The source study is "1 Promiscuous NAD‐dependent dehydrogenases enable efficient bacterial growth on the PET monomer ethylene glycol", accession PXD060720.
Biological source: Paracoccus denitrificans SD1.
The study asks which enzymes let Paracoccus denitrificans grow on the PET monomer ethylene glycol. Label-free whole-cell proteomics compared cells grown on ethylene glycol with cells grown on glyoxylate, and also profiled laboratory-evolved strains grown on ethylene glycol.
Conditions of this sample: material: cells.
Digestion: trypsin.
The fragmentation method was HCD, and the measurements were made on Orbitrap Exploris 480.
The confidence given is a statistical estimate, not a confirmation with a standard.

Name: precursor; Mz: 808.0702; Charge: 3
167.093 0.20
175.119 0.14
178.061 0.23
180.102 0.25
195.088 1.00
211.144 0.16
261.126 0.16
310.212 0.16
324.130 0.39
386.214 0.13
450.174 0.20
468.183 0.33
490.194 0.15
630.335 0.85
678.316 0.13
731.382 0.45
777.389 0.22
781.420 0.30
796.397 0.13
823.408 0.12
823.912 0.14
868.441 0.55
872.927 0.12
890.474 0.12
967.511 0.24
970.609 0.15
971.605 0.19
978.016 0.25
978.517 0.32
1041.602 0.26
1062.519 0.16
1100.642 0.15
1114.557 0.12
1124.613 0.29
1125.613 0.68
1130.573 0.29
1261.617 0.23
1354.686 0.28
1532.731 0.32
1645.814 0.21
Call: GHEGSPLVIGDVMYVHTPFPNR, probability 0.99
Elemental formula: C109H164N30O31S
Precursor mass error: -0.5 ppm
Intensity explained: 69%
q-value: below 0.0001
From protein: Putative dehydrogenase XoxF (xoxF, P29968)
Protein positions: 74-95
Species: Paracoccus denitrificans
Precursor neutral mass: 2421.189 Da
Peak annotations:
a2	167.09
y1	175.12
b2	195.09
int PL	211.14
int PLV	310.21
b3	324.13
y3	386.21
b5-H2O	450.17
b5	468.18
y5	630.34
b7	678.32
y6	731.38
b8	777.39
y14^2	823.41
y14^2 isotope	823.91
y7	868.44
b9	890.47
y8	967.51
y17^2	978.02
y17^2 isotope	978.52
b11	1062.52
y20^2	1114.56
y9	1130.57
y10	1261.62
y13	1532.73
y14	1645.81